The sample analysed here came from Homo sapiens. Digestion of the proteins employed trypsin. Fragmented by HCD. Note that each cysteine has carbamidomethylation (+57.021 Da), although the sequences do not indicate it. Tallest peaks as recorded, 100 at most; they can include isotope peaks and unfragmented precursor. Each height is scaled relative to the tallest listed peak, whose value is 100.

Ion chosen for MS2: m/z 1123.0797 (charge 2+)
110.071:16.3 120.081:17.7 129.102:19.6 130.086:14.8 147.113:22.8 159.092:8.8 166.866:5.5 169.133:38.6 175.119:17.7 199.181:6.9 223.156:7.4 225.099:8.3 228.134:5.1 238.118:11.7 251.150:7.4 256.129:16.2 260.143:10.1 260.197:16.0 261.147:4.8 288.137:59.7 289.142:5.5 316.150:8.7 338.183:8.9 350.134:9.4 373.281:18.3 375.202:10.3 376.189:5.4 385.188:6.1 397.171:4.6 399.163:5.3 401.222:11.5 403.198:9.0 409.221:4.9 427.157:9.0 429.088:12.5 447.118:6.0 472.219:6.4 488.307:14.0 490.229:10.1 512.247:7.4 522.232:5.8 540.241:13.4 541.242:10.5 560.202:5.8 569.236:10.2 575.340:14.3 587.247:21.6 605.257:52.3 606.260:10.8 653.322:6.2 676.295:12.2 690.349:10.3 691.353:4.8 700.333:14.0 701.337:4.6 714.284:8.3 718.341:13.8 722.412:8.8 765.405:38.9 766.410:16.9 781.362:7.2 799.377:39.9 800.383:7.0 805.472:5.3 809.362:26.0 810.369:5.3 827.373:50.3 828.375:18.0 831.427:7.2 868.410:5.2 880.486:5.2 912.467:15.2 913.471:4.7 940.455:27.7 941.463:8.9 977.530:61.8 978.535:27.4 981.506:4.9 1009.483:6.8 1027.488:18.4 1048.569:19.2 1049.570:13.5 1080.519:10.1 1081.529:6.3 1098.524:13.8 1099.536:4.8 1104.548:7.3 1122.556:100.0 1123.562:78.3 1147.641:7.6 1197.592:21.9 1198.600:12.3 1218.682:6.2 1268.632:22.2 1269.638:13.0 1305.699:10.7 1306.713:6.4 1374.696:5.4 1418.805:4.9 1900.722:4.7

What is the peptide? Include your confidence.
(+43.01)-LMISDSHISAVAPGTFSDLIK
Assignment confidence: confident, 99%

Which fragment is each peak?
977.530: y9+, 288.137: b2+, 605.257: int(PGTFSD), 827.373: b7+, 799.377: a7+, 940.455: b8+, 978.535: y9+ isotope, 809.362: b7-H2O+, 147.113: y1+, 1268.632: b12+, 1197.592: b11+, 129.102: a1+, 1048.569: y10+, 1027.488: b9+, 373.281: y3+, 828.375: b7+ isotope, 120.081: imm. F, 110.071: imm. H, 256.129: int(PGT), 260.197: y2+, 912.467: a8+, 130.086: y1-NH3+, 575.340: y5+, 488.307: y4+, 1098.524: b10+, 1049.570: y10+ isotope, 1269.638: b12+ isotope, 1198.600: b11+ isotope, 238.118: int(PGT-H2O), 401.222: b3+, 606.260: int(PGTFSD) isotope, 1305.699: y13+, 490.229: int(PGTFS), 260.143: a2+, 1080.519: b10-H2O+, 350.134: int(FSD), 427.157: int(SDSH), 403.198: int(PGTF), 941.463: b8+ isotope, 338.183: int(SHI), 722.412: y6+, 316.150: int(ISD), 225.099: int(SH), 1147.641: y11+, 251.150: int(HI), 223.156: int(HI-CO), 800.383: a7+ isotope, 1009.483: b9-H2O+, 1306.713: y13+ isotope, 1081.529: b10-H2O+ isotope, 1218.682: y12+, 289.142: b2+ isotope, 810.369: b7-H2O+ isotope, 409.221: int(HISA), 1099.536: b10+ isotope, 913.471: a8+ isotope